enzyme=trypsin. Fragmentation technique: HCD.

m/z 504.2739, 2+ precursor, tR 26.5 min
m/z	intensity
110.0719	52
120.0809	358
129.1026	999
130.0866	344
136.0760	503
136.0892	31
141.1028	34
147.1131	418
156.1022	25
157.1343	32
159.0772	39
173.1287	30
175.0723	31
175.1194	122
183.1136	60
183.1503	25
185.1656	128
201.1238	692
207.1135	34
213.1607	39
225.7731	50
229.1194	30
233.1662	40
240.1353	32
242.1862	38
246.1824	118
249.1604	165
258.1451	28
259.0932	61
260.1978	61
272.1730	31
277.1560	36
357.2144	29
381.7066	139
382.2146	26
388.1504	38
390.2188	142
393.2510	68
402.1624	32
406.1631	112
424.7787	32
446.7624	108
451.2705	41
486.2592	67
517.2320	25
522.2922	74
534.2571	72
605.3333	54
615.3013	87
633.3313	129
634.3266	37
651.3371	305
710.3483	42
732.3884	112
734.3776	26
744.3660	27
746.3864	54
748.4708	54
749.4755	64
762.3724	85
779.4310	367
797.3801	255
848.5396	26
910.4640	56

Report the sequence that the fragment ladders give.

Precursor (2+) at m/z 504.2739: neutral mass 1006.533 Da.

From a start of water plus a proton (19.018), the y ions read from the C-terminal end:
y1 147.1131: +128.0953 = K
y2 246.1824: +99.0693 = V
y3 393.2510: +147.0686 = F
y4 522.2922: +129.0412 = E
y5 651.3371: +129.0449 = E
y6 779.4310: +128.0939 = K
From the final y ion to the whole peptide (MH+): 228.11 = possibly D + L/I, or E + V, or M + P

b ions: N-terminus first, starting mass one proton (1.007):
b2 229.1194: +228.1121 = possibly D + L/I, or E + V, or M + P
b3 357.2144: +128.0950 = K
b4 486.2592: +129.0448 = E
b5 615.3013: +129.0421 = E
b6 762.3724: +147.0711 = F
End of the b ladder to MH+ - H2O: 227.16 = possibly A + R, or K + V

Sequence with mass gaps: [gap 228.1121]KEEFVK.

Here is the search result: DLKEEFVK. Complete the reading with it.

Gap 228.1121 -> DL (228.111)
The peptide's calculated mass is 1006.534 Da.

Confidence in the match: 99%
Annotation: 120.0809 immonium F; 129.1026 y1-18; 130.0866 y1-17; 147.1131 y1; 201.1238 a2; 229.1194 b2; 240.1353 int. KE-18; 242.1862 int. LK; 246.1824 y2; 258.1451 int. KE; 259.0932 int. EE; 357.2144 b3; 381.7066 y6-17(2+); 388.1504 int. EEF-18; 390.2188 y6(2+); 393.2510 y3; 406.1631 int. EEF; 446.7624 y7(2+); 486.2592 b4; 522.2922 y4; 534.2571 int. KEEF; 615.3013 b5; 633.3313 y5-18; 651.3371 y5; 734.3776 a6; 744.3660 b6-18; 762.3724 b6; 779.4310 y6